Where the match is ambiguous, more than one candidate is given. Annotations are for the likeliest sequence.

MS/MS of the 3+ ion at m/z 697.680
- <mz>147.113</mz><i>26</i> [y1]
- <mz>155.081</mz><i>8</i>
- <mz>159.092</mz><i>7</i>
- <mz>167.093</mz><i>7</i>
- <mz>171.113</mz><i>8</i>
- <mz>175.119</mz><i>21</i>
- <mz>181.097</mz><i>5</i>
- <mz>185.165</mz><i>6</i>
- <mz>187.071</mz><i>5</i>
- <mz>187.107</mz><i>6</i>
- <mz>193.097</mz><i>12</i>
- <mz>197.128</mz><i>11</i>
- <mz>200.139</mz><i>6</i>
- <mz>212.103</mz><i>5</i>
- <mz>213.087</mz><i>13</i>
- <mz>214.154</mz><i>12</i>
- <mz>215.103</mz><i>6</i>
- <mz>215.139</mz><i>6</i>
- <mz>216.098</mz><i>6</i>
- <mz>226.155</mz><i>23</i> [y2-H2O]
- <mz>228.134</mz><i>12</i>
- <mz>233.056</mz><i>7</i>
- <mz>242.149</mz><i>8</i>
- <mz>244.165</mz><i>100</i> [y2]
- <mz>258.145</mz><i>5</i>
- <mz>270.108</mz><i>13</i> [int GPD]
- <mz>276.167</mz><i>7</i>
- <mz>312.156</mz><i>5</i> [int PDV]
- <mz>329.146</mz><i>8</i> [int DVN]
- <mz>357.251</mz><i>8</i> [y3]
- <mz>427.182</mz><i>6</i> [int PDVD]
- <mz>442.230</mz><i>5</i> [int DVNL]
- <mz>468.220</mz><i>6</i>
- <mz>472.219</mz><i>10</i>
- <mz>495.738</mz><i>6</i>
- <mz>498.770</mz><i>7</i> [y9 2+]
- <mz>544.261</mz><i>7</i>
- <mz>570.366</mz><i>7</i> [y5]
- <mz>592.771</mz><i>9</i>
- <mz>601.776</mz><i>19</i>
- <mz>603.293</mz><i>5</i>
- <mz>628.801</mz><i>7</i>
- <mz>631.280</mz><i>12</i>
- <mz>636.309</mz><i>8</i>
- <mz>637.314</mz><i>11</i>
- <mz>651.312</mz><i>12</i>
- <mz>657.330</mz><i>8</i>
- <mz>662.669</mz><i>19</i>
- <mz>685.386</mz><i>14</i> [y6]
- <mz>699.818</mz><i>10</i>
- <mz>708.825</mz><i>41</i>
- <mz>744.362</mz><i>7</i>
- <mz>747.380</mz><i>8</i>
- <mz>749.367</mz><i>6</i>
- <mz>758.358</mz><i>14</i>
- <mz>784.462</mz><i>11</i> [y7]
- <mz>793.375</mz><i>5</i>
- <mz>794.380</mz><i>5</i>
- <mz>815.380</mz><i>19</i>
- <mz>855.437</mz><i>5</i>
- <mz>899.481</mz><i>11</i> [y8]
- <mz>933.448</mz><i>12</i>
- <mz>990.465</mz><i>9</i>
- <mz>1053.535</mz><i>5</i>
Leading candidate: [Carbamidomethyl]-FSMPGFKGEGPDVDVNLPK
Posterior probability: 35%

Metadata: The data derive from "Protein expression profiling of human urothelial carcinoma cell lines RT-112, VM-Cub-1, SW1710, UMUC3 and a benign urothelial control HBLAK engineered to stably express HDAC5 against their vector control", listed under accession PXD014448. The sample is from Homo sapiens. The sample: strain: SW1710; material: cultured cells; genotype: HDAC5 overexpression (lentiviral); health: urothelial carcinoma; medium: DMEM GlutaMAX with 10% fetal calf serum. The enzyme used for digestion was trypsin. Instrument: Q Exactive; fragmentation: HCD.